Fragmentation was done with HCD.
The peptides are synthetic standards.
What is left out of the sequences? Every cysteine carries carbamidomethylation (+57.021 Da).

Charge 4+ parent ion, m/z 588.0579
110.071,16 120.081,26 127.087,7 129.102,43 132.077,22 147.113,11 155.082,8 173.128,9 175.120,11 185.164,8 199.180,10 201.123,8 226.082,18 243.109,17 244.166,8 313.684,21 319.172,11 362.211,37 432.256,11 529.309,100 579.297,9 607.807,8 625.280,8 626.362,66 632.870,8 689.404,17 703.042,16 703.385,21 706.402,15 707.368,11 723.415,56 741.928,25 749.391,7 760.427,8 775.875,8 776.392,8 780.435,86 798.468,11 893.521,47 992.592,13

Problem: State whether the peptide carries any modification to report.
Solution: Nope.

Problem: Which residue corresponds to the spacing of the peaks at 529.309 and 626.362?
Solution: Here the gap is 97.053, a match for proline (P) with its residue mass of 97.053.

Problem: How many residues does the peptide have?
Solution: Number of residues: 22.

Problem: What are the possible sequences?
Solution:
- NQDVCHIAFGSKVLGPPPLSGR	near certain, 99%

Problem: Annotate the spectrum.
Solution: immonium H 110.07; immonium F 120.08; internal GP-CO 127.09; internal GP 155.08; internal LS-CO 173.13; y1 175.12; internal LS 201.12; b2-NH3 226.08; b2 243.11; y6++ 313.68; y3 319.17; y7++ 362.21; y4 432.26; y5 529.31; y6 626.36; y13++ 632.87; y20+++ 703.04; y14++ 706.40; y7 723.42; y15++ 741.93; b14-H2O++ 776.39; y8 780.44; y16++ 798.47; y9 893.52; y10 992.59

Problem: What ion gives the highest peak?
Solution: m/z 529.309 is labelled y5, which refers to the last 5 residues (PLSGR), charge 1+.

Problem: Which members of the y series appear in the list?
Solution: y1, y3, y4, y5, y6, y7, y8, y9, y10, y13, y14, y15, y16 and y20.

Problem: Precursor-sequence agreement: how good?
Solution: Taking 588.0588 as the calculated m/z, the error equals -1.5 ppm.